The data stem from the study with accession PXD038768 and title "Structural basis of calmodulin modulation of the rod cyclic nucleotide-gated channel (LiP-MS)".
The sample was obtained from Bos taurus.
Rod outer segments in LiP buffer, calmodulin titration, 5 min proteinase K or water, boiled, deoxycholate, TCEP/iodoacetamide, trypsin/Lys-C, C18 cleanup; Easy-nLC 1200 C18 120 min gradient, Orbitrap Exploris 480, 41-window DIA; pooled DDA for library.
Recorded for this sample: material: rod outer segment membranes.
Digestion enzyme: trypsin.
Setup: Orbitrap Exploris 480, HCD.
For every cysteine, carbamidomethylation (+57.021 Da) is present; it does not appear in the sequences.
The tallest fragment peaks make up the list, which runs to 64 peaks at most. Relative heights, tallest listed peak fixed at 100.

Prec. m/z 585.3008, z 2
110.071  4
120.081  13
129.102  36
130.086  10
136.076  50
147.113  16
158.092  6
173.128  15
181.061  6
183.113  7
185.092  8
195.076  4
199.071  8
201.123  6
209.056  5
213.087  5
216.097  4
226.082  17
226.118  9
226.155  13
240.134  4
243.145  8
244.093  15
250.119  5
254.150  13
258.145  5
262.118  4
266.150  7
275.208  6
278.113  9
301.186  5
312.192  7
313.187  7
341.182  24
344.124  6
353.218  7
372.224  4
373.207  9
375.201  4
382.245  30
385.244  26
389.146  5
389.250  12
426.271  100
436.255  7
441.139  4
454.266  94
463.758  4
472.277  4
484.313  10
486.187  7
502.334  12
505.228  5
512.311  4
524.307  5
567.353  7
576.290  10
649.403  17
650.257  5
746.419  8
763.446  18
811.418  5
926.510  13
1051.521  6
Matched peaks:
120.081: immonium F
129.102: y1-H2O
130.086: y1-NH3
136.076: immonium Y
147.113: y1
216.097: a2
226.082: b2-H2O
244.093: b2
275.208: y2
372.224: y3-NH3
375.201: internal-NFL
389.146: b3-H2O
389.250: y3
463.758: y7^2
502.334: y4
576.290: p-H2O^2
649.403: y5
650.257: b5-H2O
746.419: y6-NH3
763.446: y6
926.510: y7
Possible peptides:
1) ENYNFLNKK (prob. 99%)
PTMs: none; Calculated monoisotopic mass: 1168.5877 Da; Cleavages seen: 7 of 8; Taxon: Bos taurus; Measured neutral mass: 1168.587 Da